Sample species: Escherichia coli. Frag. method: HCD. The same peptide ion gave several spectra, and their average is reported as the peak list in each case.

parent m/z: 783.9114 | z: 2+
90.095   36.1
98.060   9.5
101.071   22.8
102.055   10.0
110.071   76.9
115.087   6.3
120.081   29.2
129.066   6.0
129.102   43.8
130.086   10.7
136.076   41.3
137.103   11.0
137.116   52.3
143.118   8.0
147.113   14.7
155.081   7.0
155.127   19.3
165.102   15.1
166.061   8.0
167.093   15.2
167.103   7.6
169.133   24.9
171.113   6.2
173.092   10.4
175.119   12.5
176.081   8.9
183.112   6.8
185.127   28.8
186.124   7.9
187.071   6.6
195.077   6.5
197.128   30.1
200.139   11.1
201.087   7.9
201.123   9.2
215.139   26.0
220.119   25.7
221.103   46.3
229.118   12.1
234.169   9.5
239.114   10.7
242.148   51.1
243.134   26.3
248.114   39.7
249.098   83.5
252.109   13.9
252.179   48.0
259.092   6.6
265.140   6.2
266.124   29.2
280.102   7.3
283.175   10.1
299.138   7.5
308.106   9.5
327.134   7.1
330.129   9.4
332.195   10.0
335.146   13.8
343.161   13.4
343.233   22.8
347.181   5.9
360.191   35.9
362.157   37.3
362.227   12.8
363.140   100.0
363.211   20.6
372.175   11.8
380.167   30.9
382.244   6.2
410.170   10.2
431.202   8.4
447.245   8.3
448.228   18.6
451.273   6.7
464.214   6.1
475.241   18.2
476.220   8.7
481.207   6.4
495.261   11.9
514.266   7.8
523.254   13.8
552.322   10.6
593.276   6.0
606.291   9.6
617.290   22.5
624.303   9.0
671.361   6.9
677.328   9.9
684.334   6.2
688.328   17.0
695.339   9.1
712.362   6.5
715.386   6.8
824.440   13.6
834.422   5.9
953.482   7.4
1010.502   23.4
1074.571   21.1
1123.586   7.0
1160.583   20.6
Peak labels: 155.127 = y1+ +K(+8.01), 252.179 = y2+ +P, 451.273 = y4+ +AQ, 552.322 = y5+ +T, 715.386 = y6+ +Y, 1074.571 = y9+ +PVY, 266.124 = b2+ +QH, 380.167 = b3+ +N, 137.116 = y1-H2O+, 234.169 = y2-H2O+, 362.227 = y3-H2O+, 363.211 = y3-NH3+, 248.114 = b2-H2O+, 249.098 = b2-NH3+, 362.157 = b3-H2O+, 363.140 = b3-NH3+, 475.241 = b4-H2O+, 476.220 = b4-NH3+, 671.361 = b6-H2O+, 834.422 = b7-H2O+, 101.071 = a1+, 360.191 = internal PVY, 464.214 = internal YTAQ, 523.254 = internal PVYY, 624.303 = internal PVYYT, 695.339 = internal PVYYTA, 110.071 = imm. H, 136.076 = imm. Y
ID: QHNIPVYYTAQPK(+8.01) (confident, 99%)
PTMs: a heavy SILAC label on K13
Molecular formula: C66[13C]6H107N17[15N]2O20
Intensity explained: 44%
Cleavages seen: 8 of 12
Protein match: Enterobactin synthase component B (entB, P0ADI4)
Residues: 69-81
Order not fixed by the main ion series: Q1-H2, P5-Y7, A10-Q11